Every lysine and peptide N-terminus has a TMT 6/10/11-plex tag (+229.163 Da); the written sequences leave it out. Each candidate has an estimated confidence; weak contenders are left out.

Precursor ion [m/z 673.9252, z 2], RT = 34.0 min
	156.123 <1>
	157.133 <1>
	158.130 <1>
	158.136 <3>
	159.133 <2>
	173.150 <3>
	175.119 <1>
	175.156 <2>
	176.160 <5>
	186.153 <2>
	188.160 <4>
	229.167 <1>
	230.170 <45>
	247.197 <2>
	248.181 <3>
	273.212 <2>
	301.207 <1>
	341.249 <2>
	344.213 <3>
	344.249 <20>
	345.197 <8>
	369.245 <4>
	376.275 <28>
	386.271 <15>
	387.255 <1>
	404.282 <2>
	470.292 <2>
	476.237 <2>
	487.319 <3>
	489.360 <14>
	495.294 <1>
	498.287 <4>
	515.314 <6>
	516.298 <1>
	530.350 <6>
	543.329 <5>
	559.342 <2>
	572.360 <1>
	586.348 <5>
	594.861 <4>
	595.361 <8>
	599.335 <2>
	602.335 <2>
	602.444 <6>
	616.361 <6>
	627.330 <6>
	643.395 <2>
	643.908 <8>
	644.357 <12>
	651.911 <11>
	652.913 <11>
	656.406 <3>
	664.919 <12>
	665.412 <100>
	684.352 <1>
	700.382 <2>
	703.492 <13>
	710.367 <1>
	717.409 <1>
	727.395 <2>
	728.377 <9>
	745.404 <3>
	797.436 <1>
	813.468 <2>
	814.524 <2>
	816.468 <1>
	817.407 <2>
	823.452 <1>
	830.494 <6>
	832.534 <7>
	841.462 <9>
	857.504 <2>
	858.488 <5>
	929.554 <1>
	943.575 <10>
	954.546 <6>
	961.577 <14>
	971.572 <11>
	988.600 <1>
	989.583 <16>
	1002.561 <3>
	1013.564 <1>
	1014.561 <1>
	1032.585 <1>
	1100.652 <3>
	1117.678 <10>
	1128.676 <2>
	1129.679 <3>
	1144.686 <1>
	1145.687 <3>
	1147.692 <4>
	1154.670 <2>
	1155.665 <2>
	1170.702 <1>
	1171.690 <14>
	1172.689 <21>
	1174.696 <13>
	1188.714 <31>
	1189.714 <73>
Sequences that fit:
- REETILK | firm, 99%
Modifications: only the fixed ones; Formula: C54[13C]8H109N13[15N]2O17; Monoisotopic mass: 1345.8335 Da; Matched intensity: 49%; Bond coverage: 6 of 6; From protein: Karyopherin alpha 3 (Kap-alpha3, O76522); Position in protein: 38-44; Precursor neutral mass: 1345.836 Da; Order taken from the database: none
Assigned peaks: 665.412 p-NH3++, 230.170 intact tag, 376.275 y(1)+, 386.271 b(1)+, 961.577 y(6)+, 489.360 y(2)+, 703.492 y(4)+, 664.919 p-H2O++, 644.357 b(3)+, 971.572 b(6)+, 943.575 y(6)-H2O+, 841.462 b(5)-NH3+, 728.377 b(4)-NH3+, 832.534 y(5)+, 954.546 b(6)-NH3+, 627.330 b(3)-NH3+, 602.444 y(3)+, 515.314 b(2)+, 616.361 a(3)+, 830.494 a(5)+, 858.488 b(5)+, 498.287 b(2)-NH3+, 745.404 b(4)+, 487.319 a(2)+, 814.524 y(5)-H2O+, 727.395 b(4)-H2O+, 717.409 a(4)+

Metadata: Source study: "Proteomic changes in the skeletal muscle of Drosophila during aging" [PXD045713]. Taxon: Drosophila melanogaster. The study asks how the skeletal muscle proteome of Drosophila changes with age, as part of work on the ubiquitin-conjugating enzyme UBE2D/eff in proteostasis. Thoraces from young (1-week) and old (8-week) male w1118 flies (5 biological replicates each) were TMT-labelled, pooled and fractionated, so every run holds all samples. The sample: run type: fraction series; strain: w1118; material: thorax (skeletal muscle), male; mixed conditions: age 1 week and 8 weeks; fraction: 12. Digestion protease: trypsin. The instrument was Orbitrap Fusion, and the fragmentation method was HCD.